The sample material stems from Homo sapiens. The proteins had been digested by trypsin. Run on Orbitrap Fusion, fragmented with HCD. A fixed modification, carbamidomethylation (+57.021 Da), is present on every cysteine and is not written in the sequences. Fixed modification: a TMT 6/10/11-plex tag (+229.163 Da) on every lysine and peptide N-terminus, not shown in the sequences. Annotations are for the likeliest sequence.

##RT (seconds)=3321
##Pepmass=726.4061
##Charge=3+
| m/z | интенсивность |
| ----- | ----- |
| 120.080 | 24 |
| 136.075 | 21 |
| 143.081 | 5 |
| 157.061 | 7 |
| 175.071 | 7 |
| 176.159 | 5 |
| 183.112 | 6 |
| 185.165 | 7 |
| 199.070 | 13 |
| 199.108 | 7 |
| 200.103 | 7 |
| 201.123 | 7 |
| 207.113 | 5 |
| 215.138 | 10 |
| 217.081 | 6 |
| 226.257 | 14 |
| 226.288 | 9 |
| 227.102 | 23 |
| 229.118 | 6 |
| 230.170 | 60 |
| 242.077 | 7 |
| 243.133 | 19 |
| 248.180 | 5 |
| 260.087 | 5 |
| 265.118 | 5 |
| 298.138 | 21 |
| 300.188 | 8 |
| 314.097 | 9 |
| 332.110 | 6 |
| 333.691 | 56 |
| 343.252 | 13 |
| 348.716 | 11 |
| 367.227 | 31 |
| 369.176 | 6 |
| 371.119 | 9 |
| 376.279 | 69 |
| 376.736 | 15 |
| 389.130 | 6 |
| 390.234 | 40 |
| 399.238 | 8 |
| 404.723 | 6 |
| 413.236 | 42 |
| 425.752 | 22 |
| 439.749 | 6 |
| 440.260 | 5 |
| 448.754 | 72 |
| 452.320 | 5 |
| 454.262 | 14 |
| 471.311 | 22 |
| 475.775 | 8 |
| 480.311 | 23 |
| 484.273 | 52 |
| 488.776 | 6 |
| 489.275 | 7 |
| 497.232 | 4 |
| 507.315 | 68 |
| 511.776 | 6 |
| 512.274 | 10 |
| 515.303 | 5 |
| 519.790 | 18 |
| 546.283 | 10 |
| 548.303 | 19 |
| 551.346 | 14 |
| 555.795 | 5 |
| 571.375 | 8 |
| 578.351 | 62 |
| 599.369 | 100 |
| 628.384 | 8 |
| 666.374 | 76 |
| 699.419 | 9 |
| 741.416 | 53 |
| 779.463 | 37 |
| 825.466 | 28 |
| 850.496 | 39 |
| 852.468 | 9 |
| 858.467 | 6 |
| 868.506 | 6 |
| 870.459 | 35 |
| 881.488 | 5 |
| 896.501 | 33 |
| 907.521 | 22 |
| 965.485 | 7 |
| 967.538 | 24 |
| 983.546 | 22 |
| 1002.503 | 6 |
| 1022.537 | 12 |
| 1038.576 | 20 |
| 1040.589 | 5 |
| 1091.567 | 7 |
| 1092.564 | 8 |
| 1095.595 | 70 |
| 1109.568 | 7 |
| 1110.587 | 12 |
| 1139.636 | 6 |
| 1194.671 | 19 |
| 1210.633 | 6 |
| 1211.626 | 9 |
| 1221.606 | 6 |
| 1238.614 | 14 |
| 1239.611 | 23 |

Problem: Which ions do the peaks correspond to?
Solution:
immonium Y 136.08
int(AAG) 200.10
cleaved tag 230.17
int(PEA) 298.14
b1 343.25
int(PEAA) 369.18
y1 376.28
b2 471.31
int(PEAAAG) 497.23
y2 507.32
a3 571.38
y3 578.35
b3 599.37
y4 741.42
b5 825.47
a6 868.51
y5 870.46
b6 896.50
b7 967.54
y6 983.55
b8 1038.58
b9 1095.60
y8 1139.64
b10 1194.67

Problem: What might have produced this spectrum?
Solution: LQQPEAAAGVLEYAMK
Estimated probability: 0.99

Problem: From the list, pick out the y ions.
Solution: y1, y2, y3, y4, y5, y6 and y8.

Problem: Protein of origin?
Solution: Serine/threonine-protein kinase mTOR (MTOR, P42345), residues 1423 to 1438.

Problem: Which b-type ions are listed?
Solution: b1, b2, b3, b5, b6, b7, b8, b9 and b10.